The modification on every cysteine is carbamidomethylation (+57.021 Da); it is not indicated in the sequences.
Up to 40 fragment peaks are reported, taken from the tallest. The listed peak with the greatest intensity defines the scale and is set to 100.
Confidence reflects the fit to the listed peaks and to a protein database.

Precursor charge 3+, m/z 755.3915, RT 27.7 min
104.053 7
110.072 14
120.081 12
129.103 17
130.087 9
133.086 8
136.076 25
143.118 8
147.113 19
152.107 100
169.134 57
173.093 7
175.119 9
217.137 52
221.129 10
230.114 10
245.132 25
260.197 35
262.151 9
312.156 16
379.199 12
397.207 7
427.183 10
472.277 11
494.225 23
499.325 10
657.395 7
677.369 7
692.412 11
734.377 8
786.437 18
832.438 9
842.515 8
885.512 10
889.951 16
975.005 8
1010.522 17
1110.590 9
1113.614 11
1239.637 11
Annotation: 147.113 = y_1 +K | 260.197 = y_2 +I | 472.277 = y_4 +PD | 1110.590 = y_10 | 1239.637 = y_11 +E | 734.377 = y_13(2+) +DI | 832.438 = y_14(2+) +K(+68.03) | 889.951 = y_15(2+) +D | 975.005 = y_17(2+) +GI | 1010.522 = y_18(2+) +A | 245.132 = b_2 +IM | 129.103 = y_1-H2O | 130.087 = y_1-NH3 | 217.137 = a_2 | 427.183 = internal-DK(+68.03)D | 104.053 = Imm-M
Suggested sequence: IMAGIDK(+68.03)DIEGEARPQPDIK (high, 99%)
Modified residues: crotonylation on K7
Explained intensity: 39%
Bonds covered: 10 of 19
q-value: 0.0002
Protein: Energy-dependent translational throttle protein EttA (ettA, P0A9W4)
Species: Escherichia coli

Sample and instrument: The biological source of the sample is Escherichia coli. Recorded for this sample: material: whole-cell protein; genotype: wild type; extract: crotonyl-lysine peptide enrichment. Digested with trypsin. Instrument: Q Exactive (fragmentation by HCD).